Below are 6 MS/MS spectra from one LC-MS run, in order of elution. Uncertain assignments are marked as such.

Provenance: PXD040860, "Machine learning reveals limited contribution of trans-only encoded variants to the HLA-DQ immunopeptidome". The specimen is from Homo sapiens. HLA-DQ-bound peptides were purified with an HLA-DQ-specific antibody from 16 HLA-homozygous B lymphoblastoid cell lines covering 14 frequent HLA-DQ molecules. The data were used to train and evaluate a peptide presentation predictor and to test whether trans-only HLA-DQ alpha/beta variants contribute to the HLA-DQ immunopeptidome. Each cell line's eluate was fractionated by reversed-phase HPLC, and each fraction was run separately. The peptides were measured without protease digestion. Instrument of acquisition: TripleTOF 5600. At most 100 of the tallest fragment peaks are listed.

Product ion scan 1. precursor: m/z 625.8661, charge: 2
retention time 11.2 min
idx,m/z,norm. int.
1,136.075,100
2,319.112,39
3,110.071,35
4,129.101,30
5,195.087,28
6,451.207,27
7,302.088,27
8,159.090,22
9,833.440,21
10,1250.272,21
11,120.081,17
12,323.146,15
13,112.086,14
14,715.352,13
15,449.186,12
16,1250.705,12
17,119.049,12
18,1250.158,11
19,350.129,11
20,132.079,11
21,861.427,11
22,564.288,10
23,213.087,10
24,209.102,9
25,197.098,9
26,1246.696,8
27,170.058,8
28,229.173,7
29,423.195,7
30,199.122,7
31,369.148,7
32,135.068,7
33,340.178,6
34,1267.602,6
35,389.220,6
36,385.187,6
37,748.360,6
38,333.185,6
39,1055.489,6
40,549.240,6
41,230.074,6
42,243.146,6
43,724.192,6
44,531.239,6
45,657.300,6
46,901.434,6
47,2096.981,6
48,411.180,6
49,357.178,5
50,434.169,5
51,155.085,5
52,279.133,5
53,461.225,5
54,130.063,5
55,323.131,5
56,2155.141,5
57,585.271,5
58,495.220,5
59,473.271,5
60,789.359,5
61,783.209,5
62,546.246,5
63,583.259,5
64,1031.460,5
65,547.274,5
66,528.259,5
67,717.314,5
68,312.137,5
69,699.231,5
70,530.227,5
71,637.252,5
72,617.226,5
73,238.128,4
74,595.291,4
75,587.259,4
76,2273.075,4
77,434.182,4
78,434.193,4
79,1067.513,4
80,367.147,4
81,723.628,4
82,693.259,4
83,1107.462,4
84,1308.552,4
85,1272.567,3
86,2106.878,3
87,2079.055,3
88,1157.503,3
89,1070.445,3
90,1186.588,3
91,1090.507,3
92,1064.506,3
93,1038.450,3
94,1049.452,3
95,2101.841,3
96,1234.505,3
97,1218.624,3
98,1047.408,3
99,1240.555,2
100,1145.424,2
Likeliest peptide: no peptide assigned
Observed mass: 1249.718 Da

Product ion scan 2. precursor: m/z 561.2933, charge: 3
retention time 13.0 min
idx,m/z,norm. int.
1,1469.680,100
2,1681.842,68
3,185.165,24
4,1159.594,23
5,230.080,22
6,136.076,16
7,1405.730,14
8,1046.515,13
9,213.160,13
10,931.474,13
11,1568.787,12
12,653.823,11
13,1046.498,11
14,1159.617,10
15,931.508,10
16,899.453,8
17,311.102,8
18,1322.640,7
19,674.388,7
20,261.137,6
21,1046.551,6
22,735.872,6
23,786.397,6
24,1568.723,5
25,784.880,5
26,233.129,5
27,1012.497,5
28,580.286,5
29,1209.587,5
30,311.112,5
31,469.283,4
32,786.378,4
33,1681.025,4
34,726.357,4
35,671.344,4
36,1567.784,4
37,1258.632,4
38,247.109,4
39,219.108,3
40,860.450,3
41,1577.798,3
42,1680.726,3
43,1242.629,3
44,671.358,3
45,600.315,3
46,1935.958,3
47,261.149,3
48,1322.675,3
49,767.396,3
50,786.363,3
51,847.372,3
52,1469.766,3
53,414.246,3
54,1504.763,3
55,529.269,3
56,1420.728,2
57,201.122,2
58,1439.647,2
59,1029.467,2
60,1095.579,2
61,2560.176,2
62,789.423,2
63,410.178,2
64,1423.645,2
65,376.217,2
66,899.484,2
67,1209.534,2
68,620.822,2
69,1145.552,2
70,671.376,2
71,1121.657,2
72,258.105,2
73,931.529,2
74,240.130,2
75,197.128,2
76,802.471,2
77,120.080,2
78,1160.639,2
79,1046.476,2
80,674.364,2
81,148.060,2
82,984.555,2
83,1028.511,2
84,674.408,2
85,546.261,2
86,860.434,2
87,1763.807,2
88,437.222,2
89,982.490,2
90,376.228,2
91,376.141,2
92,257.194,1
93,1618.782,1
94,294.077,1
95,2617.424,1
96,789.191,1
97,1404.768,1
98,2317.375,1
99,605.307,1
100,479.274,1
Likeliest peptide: IVYM(ox)IDAADREKIE, probability 99%
Monoisotopic mass: 1680.8393 Da
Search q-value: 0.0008
Observed mass: 1680.858 Da
Interpreted peaks: 136.08 is imm(Y), 148.06 is y1, 185.17 is a2, 213.16 is b2, 258.11 is internal-DAA, 261.15 is y2, 311.11 is internal-YM(ox), 376.23 is b3, 410.18 is internal-VYM(ox), 414.25 is internal-REK, 529.27 is internal-DREK, 580.29 is y10^2+, 653.82 is y11^2+, 674.39 is y5, 726.36 is y12-H2O^2+, 784.88 is y13^2+, 789.42 is y6, 860.45 is y7, 931.47 is y8, 1028.51 is y9-H2O, 1029.47 is y9-NH3, 1046.52 is y9, 1159.59 is y10, 1242.63 is y11-CH4SO, 1469.68 is y12, 1504.76 is y13-CH4SO, 1568.79 is y13, 1681.84 is prec

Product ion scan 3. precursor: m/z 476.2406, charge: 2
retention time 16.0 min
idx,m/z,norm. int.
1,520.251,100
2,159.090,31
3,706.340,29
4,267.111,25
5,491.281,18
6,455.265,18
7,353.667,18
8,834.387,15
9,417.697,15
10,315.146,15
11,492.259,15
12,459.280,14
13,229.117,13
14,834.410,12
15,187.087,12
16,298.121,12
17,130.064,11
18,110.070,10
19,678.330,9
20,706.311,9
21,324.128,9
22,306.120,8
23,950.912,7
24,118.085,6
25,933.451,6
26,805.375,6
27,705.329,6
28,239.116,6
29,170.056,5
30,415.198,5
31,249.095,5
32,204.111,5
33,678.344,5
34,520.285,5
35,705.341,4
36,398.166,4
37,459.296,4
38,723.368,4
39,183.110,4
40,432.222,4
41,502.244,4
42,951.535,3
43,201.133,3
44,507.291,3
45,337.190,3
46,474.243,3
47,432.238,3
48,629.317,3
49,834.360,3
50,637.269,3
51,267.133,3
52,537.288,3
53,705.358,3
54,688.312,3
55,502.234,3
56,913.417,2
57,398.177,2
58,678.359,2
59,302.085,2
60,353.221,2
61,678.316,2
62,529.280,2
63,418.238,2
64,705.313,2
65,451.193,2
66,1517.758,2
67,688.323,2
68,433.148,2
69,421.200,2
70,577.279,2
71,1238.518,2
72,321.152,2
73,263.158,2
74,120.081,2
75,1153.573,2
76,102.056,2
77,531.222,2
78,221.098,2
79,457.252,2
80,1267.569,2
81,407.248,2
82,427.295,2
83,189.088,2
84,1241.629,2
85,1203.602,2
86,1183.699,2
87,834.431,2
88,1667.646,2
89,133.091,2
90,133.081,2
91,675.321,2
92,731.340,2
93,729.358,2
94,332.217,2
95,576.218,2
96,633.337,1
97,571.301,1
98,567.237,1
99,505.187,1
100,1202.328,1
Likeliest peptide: HEGPVWQV, probability 75%; other, probability 25%
Observed mass: 950.467 Da
Interpreted peaks: 102.06 is imm(E), 110.07 is imm(H), 118.09 is y1, 159.09 is imm(W), 229.12 is y2-NH3, 239.12 is a2, 249.10 is b2-H2O, 267.11 is b2, 306.12 is b3-H2O, 315.15 is internal-WQ, 324.13 is b3, 353.67 is b6^2+, 415.20 is y3-NH3, 417.70 is b7^2+, 432.22 is y3, 492.26 is a5, 502.24 is b5-H2O, 520.25 is b5, 678.33 is a6, 688.32 is b6-H2O, 706.34 is b6, 834.39 is b7

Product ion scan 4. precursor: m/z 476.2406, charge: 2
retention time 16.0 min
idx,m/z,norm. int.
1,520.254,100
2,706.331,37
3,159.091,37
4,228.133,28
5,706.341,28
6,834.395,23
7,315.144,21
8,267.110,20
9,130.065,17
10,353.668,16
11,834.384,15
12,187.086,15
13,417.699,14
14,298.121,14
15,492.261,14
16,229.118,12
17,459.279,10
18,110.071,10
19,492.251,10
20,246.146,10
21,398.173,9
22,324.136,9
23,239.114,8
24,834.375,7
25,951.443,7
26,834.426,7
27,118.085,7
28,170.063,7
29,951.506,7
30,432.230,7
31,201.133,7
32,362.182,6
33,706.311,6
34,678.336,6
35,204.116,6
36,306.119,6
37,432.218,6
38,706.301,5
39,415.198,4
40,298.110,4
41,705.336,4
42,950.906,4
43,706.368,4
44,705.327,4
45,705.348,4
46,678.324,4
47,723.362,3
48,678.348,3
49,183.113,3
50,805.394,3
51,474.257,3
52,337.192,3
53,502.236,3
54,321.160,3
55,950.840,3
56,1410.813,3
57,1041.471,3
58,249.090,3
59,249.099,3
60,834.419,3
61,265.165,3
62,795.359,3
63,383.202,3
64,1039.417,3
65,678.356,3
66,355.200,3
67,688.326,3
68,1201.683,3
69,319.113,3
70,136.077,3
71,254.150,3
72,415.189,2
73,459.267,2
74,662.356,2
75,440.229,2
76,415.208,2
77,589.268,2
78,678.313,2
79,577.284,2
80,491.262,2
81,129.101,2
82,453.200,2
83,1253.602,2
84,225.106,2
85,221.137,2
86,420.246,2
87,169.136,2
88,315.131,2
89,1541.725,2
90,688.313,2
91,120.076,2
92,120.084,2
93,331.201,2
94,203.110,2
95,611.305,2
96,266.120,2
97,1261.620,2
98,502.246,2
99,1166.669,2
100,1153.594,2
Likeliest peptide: not identified
Observed mass: 950.467 Da

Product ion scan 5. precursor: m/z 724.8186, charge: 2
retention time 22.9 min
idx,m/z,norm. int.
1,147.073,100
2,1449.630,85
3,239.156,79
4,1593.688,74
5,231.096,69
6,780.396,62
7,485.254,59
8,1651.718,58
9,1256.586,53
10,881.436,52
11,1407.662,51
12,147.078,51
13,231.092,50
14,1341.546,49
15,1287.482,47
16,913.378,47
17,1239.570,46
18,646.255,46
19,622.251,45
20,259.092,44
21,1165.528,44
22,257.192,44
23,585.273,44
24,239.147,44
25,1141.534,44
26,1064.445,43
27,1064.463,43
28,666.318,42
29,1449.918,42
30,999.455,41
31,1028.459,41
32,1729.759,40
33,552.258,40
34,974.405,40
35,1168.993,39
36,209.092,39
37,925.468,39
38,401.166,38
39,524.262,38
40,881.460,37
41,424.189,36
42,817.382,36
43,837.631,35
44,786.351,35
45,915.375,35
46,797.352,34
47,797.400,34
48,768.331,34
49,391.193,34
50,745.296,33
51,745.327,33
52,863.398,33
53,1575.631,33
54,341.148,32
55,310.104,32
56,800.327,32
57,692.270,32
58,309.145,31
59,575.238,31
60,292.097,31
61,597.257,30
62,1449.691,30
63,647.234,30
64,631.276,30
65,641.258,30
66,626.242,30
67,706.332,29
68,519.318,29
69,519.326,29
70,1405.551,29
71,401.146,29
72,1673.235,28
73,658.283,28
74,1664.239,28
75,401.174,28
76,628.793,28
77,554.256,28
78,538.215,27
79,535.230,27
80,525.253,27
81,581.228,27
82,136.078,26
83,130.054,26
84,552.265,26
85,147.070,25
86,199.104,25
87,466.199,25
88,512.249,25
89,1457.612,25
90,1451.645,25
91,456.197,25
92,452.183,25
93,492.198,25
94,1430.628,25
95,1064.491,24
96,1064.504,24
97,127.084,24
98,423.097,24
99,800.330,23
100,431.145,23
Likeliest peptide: MQDSSPPGLDLDSS, probability 85%; other, probability 15%
Monoisotopic mass: 1447.6137 Da
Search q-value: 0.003
Observed mass: 1447.623 Da
Interpreted peaks: 631.28 is y6-H2O, 646.26 is b6, 706.33 is y7, 800.33 is b8, 1028.46 is b10, 1141.53 is b11, 1239.57 is b12-NH3, 1256.59 is b12

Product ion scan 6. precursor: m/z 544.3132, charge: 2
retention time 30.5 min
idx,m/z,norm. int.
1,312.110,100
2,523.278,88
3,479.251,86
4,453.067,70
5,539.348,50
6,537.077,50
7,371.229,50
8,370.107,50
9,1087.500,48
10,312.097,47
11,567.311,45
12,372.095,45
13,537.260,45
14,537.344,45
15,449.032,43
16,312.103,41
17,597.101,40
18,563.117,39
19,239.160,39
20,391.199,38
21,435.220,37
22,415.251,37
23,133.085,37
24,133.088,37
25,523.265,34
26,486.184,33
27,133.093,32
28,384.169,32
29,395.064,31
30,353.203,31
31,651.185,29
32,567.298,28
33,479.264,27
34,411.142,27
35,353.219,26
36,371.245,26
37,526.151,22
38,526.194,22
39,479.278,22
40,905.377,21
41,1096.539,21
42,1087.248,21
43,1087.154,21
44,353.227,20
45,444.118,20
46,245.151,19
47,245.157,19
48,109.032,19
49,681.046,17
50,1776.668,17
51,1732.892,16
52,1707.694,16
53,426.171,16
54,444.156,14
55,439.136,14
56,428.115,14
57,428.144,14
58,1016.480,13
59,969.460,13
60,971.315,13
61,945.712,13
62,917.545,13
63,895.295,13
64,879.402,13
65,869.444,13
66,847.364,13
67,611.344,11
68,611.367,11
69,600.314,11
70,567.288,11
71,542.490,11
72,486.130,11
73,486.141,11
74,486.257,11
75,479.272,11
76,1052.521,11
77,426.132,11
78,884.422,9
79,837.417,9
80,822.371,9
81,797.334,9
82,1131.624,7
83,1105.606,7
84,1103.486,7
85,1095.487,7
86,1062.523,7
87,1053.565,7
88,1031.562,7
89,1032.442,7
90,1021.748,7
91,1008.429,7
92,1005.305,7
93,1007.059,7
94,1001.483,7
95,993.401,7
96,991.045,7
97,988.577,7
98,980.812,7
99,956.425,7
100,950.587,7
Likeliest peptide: unassigned
Observed mass: 1086.612 Da